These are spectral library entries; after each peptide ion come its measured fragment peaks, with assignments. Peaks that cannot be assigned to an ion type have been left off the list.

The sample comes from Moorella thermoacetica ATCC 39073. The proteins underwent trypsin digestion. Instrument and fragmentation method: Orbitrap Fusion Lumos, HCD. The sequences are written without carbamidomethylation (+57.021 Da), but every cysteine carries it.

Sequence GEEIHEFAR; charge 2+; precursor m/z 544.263
[901.460, 236] (y7)
[884.439, 200] (y7-NH3)
[772.411, 191] (y6)
[659.326, 1000] (y5)
[522.269, 434] (y4)
[442.227, 167] (y7-H2O^2+)
[393.229, 192] (y3)
[386.713, 173] (y6^2+)
[330.166, 524] (y5^2+)
[316.113, 353] (b3)
[187.071, 490] (b2)
[175.120, 594] (y1)
[159.077, 316] (a2)
[120.081, 141] (imm. F)
[110.072, 755] (imm. H)
P(correct): 99%

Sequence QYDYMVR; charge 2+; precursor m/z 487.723
[683.323, 614] (y5)
[568.291, 412] (y4)
[478.718, 505] (parent-H2O^2+)
[405.229, 363] (y3)
[274.188, 185] (y2)
[175.119, 736] (y1)
[158.092, 199] (y1-NH3)
[136.076, 1000] (imm. Y)
P(correct): 99%

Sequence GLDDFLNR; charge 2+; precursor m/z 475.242
[779.370, 1000] (y6)
[664.349, 132] (y5)
[549.314, 418] (y4)
[402.247, 188] (y3)
[175.119, 538] (y1)
[171.114, 140] (b2)
[158.094, 119] (y1-NH3)
[143.118, 792] (a2)
[120.081, 530] (imm. F)
P(correct): 99%

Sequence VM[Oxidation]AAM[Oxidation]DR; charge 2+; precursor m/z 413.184
[726.292, 172] (y6)
[662.296, 422] (y6-CH4SO)
[579.255, 840] (y5)
[515.258, 1000] (y5-CH4SO)
[508.218, 283] (y4)
[444.220, 201] (y4-CH4SO)
[437.182, 119] (y3)
[404.185, 68] (parent-H2O^2+)
[381.186, 215] (parent-CH4SO^2+)
[373.186, 61] (y3-CH4SO)
[363.652, 119] (y6^2+)
[331.650, 370] (y6-CH4SO^2+)
[254.151, 69] (b3-CH4SO)
[247.112, 196] (b2)
[183.113, 275] (b2-CH4SO)
[175.119, 495] (y1)
[158.093, 125] (y1-NH3)
P(correct): 99%